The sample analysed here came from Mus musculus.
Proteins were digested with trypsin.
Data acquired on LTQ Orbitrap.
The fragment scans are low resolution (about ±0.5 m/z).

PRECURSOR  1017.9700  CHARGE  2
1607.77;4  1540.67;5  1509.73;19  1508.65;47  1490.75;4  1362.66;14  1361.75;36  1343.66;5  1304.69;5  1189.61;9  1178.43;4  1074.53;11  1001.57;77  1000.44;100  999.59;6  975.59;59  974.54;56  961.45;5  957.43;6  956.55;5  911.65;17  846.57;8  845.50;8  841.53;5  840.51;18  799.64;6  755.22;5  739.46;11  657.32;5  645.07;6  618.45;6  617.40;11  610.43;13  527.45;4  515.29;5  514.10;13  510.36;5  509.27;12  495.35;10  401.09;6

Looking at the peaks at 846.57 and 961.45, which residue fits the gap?
Gap: 114.88 | Match: aspartate (D) | Residue mass: 115.03

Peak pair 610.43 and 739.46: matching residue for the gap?
The difference is 129.03, which corresponds to glutamate (E), residue mass 129.04.

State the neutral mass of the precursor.
Mass (neutral) 2033.925 Da, computed as (m/z − 1.00728) × 2.

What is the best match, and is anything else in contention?
EALNVFGDDYATEDGTGVR(+6) - 99%

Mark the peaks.
495.35: y5; 509.27: b5-H2O; 527.45: b5; 610.43: y6; 657.32: b6-NH3; 739.46: y7; 755.22: y14++; 840.51: y8; 841.53: y8 iso1; 846.57: b8; 911.65: y9; 961.45: b9; 1074.53: y10; 1178.43: b11-NH3; 1189.61: y11; 1304.69: y12; 1343.66: y13-H2O; 1361.75: y13; 1362.66: y13 iso1; 1490.75: y14-H2O; 1508.65: y14; 1509.73: y14 iso1; 1540.67: b14; 1607.77: y15

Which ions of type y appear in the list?
y5, y6, y7, y8, y9, y10, y11, y12, y13, y14 and y15.